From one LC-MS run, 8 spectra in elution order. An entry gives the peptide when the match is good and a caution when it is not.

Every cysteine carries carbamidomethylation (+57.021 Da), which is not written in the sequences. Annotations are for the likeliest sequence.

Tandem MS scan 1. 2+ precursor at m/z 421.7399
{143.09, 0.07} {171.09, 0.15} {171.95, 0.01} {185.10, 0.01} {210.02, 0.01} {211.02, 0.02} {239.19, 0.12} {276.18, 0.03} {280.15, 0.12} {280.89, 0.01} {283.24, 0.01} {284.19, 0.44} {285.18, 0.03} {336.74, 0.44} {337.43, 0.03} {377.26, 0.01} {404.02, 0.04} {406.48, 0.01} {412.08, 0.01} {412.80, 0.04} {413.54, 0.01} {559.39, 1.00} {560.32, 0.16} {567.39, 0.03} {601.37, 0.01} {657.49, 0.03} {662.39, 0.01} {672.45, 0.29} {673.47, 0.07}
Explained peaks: [(276.18, "y2 +TR"), (559.39, "y5 +PAD"), (280.15, "y5^2"), (672.45, "y6 +L"), (336.74, "y6^2"), (171.09, "b2 +AV"), (284.19, "b3 +L"), (567.39, "b6 +PAD"), (143.09, "a2"), (412.80, "precursor-H2O^2"), (560.32, "y5+i"), (673.47, "y6+i")]
Assignment: AVLPADTR
Match confidence: 0.90
Matched intensity: 87%; Cleavages seen: 3 of 7; Species: Thermaerobacillus caldiproteolyticus

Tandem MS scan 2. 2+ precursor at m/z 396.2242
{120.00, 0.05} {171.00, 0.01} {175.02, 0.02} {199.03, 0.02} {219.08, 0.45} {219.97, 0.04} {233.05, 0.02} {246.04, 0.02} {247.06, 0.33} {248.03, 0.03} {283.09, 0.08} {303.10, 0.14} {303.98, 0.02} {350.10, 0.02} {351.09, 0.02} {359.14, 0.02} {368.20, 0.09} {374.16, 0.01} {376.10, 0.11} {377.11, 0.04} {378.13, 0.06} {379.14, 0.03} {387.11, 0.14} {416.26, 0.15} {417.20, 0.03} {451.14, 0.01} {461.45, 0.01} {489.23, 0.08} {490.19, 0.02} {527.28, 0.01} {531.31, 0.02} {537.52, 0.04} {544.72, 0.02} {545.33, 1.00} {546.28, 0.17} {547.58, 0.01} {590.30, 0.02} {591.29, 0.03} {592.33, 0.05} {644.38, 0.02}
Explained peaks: [(246.04, "y2 +AR"), (303.10, "y3 +G"), (416.26, "y4 +L"), (545.33, "y5 +E"), (644.38, "y6 +V"), (247.06, "b2 +FV"), (376.10, "b3 +E"), (489.23, "b4 +L"), (546.28, "b5 +G"), (219.08, "a2"), (387.11, "precursor-H2O^2"), (417.20, "y4+i"), (490.19, "b4+i")]
Assignment: FVELGAR
Match confidence: 0.99
Matched intensity: 76%; Cleavages seen: 5 of 6; Species: Thermaerobacillus caldiproteolyticus

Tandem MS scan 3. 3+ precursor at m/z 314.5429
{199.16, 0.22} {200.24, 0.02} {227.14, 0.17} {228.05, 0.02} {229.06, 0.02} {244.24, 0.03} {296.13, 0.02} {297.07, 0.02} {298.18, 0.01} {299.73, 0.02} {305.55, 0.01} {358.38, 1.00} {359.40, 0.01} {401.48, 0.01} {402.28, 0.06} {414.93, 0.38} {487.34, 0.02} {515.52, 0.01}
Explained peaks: [(244.24, "y4^2"), (358.38, "y6^2 +VE"), (414.93, "y7^2 +L"), (227.14, "b2 +LL"), (199.16, "a2")]
Assignment: LLVEAIKR
Match confidence: 0.90
Matched intensity: 88%; Cleavages seen: 3 of 7; Species: Thermaerobacillus caldiproteolyticus

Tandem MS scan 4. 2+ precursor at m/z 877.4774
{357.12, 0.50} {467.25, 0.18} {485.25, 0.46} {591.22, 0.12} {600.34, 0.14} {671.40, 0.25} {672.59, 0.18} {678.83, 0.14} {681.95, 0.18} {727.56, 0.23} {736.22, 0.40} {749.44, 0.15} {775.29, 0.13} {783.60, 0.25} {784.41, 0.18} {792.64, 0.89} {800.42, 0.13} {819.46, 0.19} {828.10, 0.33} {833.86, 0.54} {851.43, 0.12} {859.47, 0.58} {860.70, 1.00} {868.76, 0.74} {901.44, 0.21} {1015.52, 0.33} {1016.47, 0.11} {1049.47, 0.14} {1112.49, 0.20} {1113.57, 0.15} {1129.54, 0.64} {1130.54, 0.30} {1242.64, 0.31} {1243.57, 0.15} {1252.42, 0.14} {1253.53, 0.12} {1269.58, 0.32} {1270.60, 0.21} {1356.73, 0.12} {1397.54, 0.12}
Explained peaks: [(357.12, "y3 +PIK"), (485.25, "y4 +K"), (600.34, "y5 +D"), (671.40, "y6 +A"), (800.42, "y7 +E"), (901.44, "y8 +T"), (1015.52, "y9 +N"), (1129.54, "y10 +N"), (1242.64, "y11 +L"), (1356.73, "y12 +N"), (678.83, "y12^2"), (736.22, "y13^2 +N"), (792.64, "y14^2 +L"), (828.10, "y15^2 +A"), (1269.58, "b12"), (1397.54, "b13 +K"), (467.25, "y4-H2O"), (1112.49, "y10-NH3"), (783.60, "y14-H2O^2"), (868.76, "precursor-H2O^2"), (1016.47, "y9+i"), (1113.57, "y10-NH3+i"), (1130.54, "y10+i"), (1243.57, "y11+i"), (1270.60, "b12+i")]
Assignment: VALNNLNNTEADKPIK
Match confidence: 0.99
Matched intensity: 65%; Cleavages seen: 13 of 15; Species: Thermaerobacillus caldiproteolyticus

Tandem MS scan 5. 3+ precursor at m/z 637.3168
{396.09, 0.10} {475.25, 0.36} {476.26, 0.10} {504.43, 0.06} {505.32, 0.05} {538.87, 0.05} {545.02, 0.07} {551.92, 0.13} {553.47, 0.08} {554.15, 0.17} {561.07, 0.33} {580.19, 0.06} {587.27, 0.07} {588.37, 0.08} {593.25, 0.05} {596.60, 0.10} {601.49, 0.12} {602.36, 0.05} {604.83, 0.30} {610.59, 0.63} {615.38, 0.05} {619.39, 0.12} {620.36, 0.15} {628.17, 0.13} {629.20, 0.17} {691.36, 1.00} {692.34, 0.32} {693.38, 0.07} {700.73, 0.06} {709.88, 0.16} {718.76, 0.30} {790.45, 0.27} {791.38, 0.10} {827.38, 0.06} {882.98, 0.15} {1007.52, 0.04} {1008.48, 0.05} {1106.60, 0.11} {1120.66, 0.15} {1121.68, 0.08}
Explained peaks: [(475.25, "y4"), (691.36, "y6 +SE"), (790.45, "y7 +V"), (396.09, "y7^2"), (1120.66, "b11"), (561.07, "b11^2"), (610.59, "b12^2 +V"), (718.76, "b14^2 +SE"), (587.27, "y5-NH3"), (551.92, "b11-H2O^2"), (601.49, "b12-H2O^2"), (619.39, "a6"), (476.26, "y4+i"), (692.34, "y6+i"), (791.38, "y7+i"), (1121.68, "b11+i")]
Assignment: IPHSVLETDGAVSEPCAK
Match confidence: 0.60

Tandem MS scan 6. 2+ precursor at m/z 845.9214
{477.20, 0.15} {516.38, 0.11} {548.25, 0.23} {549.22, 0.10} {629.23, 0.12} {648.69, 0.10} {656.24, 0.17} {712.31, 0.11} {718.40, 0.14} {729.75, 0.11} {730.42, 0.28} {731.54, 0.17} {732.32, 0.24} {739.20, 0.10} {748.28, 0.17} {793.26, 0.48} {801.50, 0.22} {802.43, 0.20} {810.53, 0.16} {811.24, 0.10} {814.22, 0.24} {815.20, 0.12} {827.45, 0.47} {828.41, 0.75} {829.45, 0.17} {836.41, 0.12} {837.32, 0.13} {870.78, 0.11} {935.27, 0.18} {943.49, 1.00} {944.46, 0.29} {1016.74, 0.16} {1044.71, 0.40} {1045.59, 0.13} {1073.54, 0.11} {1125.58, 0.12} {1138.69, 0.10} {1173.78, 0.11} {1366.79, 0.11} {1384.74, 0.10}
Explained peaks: [(477.20, "y4"), (548.25, "y5 +A"), (718.40, "y7 +GI"), (943.49, "y9 +PQ"), (1044.71, "y10 +T"), (748.28, "b7"), (1384.74, "b14"), (629.23, "b6-H2O"), (827.45, "b8-H2O"), (1125.58, "b11-H2O"), (549.22, "y5+i"), (944.46, "y9+i"), (1045.59, "y10+i")]
Assignment: TISDTETPQGIAAVCK
Match confidence: 0.99
Matched intensity: 41%; Cleavages seen: 6 of 15; Species: Thermaerobacillus caldiproteolyticus

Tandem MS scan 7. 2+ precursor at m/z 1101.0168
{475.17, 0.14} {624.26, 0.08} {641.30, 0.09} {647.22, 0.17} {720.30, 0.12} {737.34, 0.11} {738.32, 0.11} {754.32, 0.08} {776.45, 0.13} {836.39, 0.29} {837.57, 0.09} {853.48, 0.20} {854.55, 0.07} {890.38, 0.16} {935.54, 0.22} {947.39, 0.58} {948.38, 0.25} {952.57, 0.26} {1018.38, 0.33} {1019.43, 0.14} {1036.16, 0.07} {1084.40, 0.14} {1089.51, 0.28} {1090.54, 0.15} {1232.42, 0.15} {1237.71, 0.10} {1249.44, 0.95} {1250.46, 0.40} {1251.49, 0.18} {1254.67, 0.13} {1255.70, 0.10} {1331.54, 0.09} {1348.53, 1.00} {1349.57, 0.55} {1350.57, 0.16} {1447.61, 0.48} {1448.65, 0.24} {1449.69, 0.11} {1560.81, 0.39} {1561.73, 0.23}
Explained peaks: [(475.17, "y4"), (647.22, "y6 +GD"), (776.45, "y7 +E"), (890.38, "y8 +N"), (947.39, "y9 +G"), (1018.38, "y10 +A"), (1089.51, "y11 +A"), (1249.44, "y12 +C"), (1348.53, "y13 +V"), (1447.61, "y14 +V"), (1560.81, "y15 +L"), (641.30, "b6"), (754.32, "b7 +L"), (853.48, "b8 +V"), (952.57, "b9 +V"), (1254.67, "b12 +CAA"), (1232.42, "y12-NH3"), (1331.54, "y13-NH3"), (624.26, "b6-NH3"), (737.34, "b7-NH3"), (836.39, "b8-NH3"), (935.54, "b9-NH3"), (1237.71, "b12-NH3"), (854.55, "b8+i"), (948.38, "y9+i"), (1019.43, "y10+i"), (1090.54, "y11+i"), (1250.46, "y12+i"), (1255.70, "b12+i"), (1349.57, "y13+i"), (1448.65, "y14+i"), (1561.73, "y15+i")]
Assignment: AVENNILVVCAAGNEGDGNER
Match confidence: 0.99
Matched intensity: 90%; Cleavages seen: 11 of 20; Species: Thermaerobacillus caldiproteolyticus

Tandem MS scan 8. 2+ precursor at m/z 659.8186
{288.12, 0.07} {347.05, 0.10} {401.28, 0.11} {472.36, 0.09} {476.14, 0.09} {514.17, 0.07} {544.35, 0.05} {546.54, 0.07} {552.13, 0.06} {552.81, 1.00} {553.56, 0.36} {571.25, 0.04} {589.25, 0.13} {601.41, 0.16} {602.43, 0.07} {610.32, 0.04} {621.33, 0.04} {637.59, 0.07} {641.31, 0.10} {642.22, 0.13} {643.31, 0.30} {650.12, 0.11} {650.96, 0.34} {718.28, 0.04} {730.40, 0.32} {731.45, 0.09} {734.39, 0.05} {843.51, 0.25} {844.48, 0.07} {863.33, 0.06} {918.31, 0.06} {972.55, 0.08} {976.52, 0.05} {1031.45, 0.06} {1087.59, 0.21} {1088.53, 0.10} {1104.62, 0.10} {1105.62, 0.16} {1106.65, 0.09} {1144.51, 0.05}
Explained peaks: [(288.12, "y2 +IR"), (401.28, "y3 +I"), (472.36, "y4 +A"), (601.41, "y5 +E"), (730.40, "y6 +E"), (843.51, "y7 +L"), (972.55, "y8 +E"), (1087.59, "y9 +D"), (544.35, "y9^2"), (347.05, "b3 +CAD"), (476.14, "b4 +E"), (589.25, "b5 +L"), (718.28, "b6 +E"), (918.31, "b8 +EA"), (1031.45, "b9 +I"), (1144.51, "b10 +I"), (571.25, "b5-H2O"), (650.96, "precursor-H2O^2"), (602.43, "y5+i"), (731.45, "y6+i"), (844.48, "y7+i"), (1088.53, "y9+i")]
Assignment: CADELEEAIIR
Match confidence: 0.99
Matched intensity: 47%; Cleavages seen: 9 of 10; Species: Thermaerobacillus caldiproteolyticus

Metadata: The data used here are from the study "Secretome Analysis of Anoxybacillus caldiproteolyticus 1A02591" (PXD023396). Sample source (organism): Thermaerobacillus caldiproteolyticus. Secreted proteases of a thermophilic deep-sea hydrothermal vent bacterium were surveyed to understand its role in organic nitrogen degradation. The strain was grown in casein medium and the culture supernatant proteome was analysed in a single run. Culture supernatant after 12 h at 55°C in casein medium; proteins precipitated with TCA/acetone, denatured in guanidine-HCl, reduced, alkylated, trypsin digested, ZipTip C18 desalted; LC-MS/MS on LTQ Orbitrap Elite. Recorded for this sample: strain: 1A02591; material: culture supernatant (secretome); medium: casein medium (0.3% casein, 0.2% yeast extract, artificial seawater, pH 7.5); time: 12 h growth at 55°C; extract: TCA/acetone precipitated proteins, trypsin digest; genome: JAEILW000000000. The protease used was trypsin. These are CID spectra acquired on LTQ Orbitrap Elite. Fragment masses are of low resolution, good to about 0.5 m/z.